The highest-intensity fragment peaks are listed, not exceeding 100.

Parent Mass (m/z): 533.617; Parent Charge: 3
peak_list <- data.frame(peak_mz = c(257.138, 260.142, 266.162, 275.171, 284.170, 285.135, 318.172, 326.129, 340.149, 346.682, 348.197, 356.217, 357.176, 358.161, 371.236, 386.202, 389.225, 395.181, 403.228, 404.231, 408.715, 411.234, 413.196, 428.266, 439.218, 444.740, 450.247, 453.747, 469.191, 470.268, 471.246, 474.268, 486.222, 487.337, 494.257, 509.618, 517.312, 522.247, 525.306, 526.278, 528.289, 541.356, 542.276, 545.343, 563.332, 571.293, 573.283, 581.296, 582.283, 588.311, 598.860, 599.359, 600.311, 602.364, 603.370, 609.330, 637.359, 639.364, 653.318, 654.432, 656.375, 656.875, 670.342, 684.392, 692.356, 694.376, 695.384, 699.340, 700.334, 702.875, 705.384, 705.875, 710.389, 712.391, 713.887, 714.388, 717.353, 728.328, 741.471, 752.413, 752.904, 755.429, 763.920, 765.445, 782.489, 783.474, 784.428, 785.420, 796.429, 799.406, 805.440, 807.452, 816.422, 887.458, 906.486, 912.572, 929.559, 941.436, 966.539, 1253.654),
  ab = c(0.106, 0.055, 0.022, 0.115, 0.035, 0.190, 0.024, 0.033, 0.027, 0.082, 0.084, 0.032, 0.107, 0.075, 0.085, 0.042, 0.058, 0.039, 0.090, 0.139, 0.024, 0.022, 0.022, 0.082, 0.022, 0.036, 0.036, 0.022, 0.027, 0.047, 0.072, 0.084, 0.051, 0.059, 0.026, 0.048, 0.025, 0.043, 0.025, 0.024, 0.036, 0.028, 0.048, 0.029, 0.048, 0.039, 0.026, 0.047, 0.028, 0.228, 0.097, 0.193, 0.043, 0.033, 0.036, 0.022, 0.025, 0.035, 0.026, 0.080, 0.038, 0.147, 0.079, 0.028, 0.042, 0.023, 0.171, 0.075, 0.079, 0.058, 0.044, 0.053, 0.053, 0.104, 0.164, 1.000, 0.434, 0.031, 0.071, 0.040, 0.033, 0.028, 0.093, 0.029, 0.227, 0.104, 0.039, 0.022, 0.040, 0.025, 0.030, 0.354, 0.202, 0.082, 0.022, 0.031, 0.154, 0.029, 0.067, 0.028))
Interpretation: IQDLELAVENAQGAK
Reliability: high, 99%
Molecular formula: C68H115N19O25 | Theoretical neutral mass: 1597.8312 Da | Intensity explained: 27% | Backbone bonds with an ion: 8 of 14 | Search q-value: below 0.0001 | Protein: Adventurous-gliding motility protein Z (aglZ, Q1D823) | Taxon: Myxococcus xanthus | Order not fixed by the main ion series: I1-D3, L4-L6, G13-K15
Identified fragments: {"717.35": "y7", "588.31": "y6", "816.42": "y8", "275.17": "y3", "357.18": "b3", "712.39": "b6", "403.23": "y4", "474.27": "y5", "887.46": "y9", "700.33": "y7-NH3", "670.34": "y13-H2O++", "358.16": "internal-DLE", "699.34": "y7-H2O", "471.25": "internal-DLEL", "486.22": "internal-QDLE", "581.30": "b5-H2O", "386.20": "y4-NH3", "356.22": "internal-LEL", "684.39": "a6", "582.28": "b5-NH3", "340.15": "b3-NH3", "408.72": "y8++", "694.38": "b6-H2O"}

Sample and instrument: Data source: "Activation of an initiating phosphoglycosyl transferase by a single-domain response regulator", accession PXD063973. Sample: Myxococcus xanthus DK 1622. Sample details: strain: DK1622 background; material: cells. Protein cleavage by trypsin. Instrument: Orbitrap Exploris 480; fragmentation: HCD.